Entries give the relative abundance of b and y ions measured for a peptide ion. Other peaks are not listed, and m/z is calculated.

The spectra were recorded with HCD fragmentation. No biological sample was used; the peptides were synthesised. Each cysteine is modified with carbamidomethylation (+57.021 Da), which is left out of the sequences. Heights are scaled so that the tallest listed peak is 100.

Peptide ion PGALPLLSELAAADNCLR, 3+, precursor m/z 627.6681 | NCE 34
155.081, 14 b2
175.119, 58 y1
226.119, 42 b3
288.203, 15 y2
339.203, 47 b4
436.255, 17 b5
448.234, 10 y3
549.340, 58 b6
562.277, 42 y4
662.424, 28 b7
677.304, 55 y5
748.341, 72 y6
749.456, 13 b8
819.378, 100 y7
878.498, 63 b9
890.415, 79 y8
991.582, 15 b10
1003.499, 15 y9

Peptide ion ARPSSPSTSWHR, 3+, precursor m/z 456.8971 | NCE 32
156.593, 3 y2²⁺
175.119, 45 y1
206.619, 1 b4²⁺
228.146, 18 b2
249.632, 6 y3²⁺
250.135, 9 b5²⁺
293.148, 19 y4²⁺
298.661, 3 b6²⁺
312.178, 32 y2
342.177, 6 b7²⁺
343.672, 9 y5²⁺
392.701, 1 b8²⁺
412.230, 14 b4
435.714, 8 y7²⁺
436.217, 4 b9²⁺
479.230, 1 y8²⁺
498.257, 37 y3
499.262, 100 b5
571.273, 1 y10²⁺
585.289, 67 y4
596.315, 1 b6
597.786, 2 b11²⁺
649.323, 1 y11²⁺
683.347, 15 b7
686.337, 38 y5
773.369, 25 y6
784.395, 12 b8
870.422, 5 y7
871.427, 8 b9
957.454, 1 y8
1044.486, 1 y9
1057.506, 1 b10

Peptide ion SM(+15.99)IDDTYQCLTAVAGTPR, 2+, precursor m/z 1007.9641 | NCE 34
175.119, 50 y1
235.075, 100 b2
272.172, 34 y2
348.159, 14 b3
430.241, 48 y4
501.278, 87 y5
600.346, 29 y6
671.383, 29 y7
679.260, 21 b6
772.431, 62 y8
885.515, 41 y9

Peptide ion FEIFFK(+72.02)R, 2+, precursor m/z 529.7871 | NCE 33
175.119, 23 y1
277.118, 69 b2
375.235, 7 y2
390.202, 6 b3
522.303, 38 y3
669.372, 88 y4
782.456, 100 y5
911.499, 21 y6